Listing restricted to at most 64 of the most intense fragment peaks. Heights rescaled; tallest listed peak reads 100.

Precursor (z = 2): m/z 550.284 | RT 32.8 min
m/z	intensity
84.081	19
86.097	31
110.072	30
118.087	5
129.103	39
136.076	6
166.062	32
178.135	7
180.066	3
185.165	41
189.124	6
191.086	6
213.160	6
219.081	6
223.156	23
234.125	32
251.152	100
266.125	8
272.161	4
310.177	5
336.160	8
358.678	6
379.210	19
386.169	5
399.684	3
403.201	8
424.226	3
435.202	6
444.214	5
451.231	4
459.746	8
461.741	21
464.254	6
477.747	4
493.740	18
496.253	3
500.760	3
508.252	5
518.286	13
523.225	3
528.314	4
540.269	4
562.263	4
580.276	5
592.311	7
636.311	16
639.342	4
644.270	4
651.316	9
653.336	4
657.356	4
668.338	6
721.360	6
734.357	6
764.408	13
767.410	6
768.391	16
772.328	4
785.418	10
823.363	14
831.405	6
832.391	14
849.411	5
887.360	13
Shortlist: {"LHQEGAKM[+15.9949]AV": "confident"}
Mods: oxidation on M8 | Molecular formula: C46H78N14O15S | Matched intensity: 56% | Backbone bonds with an ion: 8 of 9 | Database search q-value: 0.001 | Precursor neutral mass: 1098.553 Da | Stretches of unproven order: G5-A6
Explained peaks: 84.081 immonium K-NH3; 86.097 immonium L/I; 110.072 immonium H; 118.087 y(1); 189.124 y(2); 191.086 int(M[+15.9949]A-CO); 219.081 int(M[+15.9949]A); 223.156 a(2); 251.152 b(2); 266.125 int(HQ); 272.161 y(3)-CH4SO; 336.160 y(3); 379.210 b(3); 386.169 int(QEGA); 461.741 y(9)-CH4SO++; 464.254 y(4); 493.740 y(9)++; 508.252 b(4); 518.286 p-CH4SO++; 528.314 y(6)-CH4SO; 592.311 y(6); 636.311 b(6); 657.356 y(7)-CH4SO; 721.360 y(7); 764.408 b(7); 785.418 y(8)-CH4SO; 831.405 y(8)-H2O; 832.391 y(8)-NH3; 849.411 y(8)

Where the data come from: The analysed material came from Homo sapiens. The peptides were analyzed without enzymatic digestion. Instrument used: orbitrap.